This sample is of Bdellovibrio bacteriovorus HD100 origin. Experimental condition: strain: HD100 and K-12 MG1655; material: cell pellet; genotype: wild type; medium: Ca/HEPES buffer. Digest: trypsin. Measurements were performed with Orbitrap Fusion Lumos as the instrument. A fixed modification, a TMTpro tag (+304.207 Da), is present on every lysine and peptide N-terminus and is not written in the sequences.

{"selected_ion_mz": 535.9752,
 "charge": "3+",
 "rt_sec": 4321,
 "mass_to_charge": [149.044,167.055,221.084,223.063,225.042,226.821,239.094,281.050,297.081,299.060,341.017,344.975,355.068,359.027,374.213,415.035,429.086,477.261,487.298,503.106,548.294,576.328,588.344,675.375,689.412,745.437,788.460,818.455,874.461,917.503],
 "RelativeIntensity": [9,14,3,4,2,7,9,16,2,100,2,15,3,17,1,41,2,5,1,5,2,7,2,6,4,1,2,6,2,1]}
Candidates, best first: {"GDVLEISTLAQR": 0.90}
Modifications: only the fixed ones
Elemental formula: C63[13C]7H121N17[15N]2O23
Explained intensity: 12%
Bonds covered: 8 of 11
Protein: histidine kinase (Bd2838, Q6MJE0)
Position in protein: 232-243
Organism: Bdellovibrio bacteriovorus
Measured neutral mass: 1604.904 Da
Assignments:
mz,ion
576.328,b3
675.375,y6
818.455,b5
477.261,b2
689.412,b4
788.460,y7
588.344,y5
374.213,y3
917.503,y8
487.298,y4